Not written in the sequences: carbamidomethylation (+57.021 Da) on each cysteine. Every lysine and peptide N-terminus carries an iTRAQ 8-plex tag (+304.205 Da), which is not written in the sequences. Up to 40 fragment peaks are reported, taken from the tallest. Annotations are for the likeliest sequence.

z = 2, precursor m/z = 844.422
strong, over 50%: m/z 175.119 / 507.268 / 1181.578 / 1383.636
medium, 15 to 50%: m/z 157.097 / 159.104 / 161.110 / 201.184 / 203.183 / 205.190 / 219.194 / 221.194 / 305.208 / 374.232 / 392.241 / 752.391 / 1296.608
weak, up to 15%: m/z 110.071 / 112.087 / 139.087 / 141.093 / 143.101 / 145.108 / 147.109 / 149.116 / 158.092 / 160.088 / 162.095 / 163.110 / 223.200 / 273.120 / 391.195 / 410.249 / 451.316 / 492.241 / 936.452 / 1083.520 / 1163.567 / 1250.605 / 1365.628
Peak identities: Imm-R-17 = 112.087, y_1-17 = 158.092, y_1 = 175.119, y_2-17 = 273.120, y_3 = 391.195, b_1 = 392.241, y_4 = 492.241, b_2 = 507.268, y_6 = 752.391, b_7 = 936.452, b_8 = 1083.520, y_11-18 = 1163.567, y_11 = 1181.578, y_12 = 1296.608
Sequence: SN(deam)GGSVEFLTTDR [firm, 99%]
Mods: deamidation on N2 | Elemental formula: C64[13C]7H114N19[15N]O27 | Explained intensity: 48% | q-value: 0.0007 | Species: Phaeodactylum tricornutum

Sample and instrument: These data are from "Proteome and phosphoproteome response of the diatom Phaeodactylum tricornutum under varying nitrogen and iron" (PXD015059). The sample analysed here came from Phaeodactylum tricornutum. The sample: material: cells. Digestion enzyme: trypsin. Analysis was carried out on LTQ Orbitrap Velos.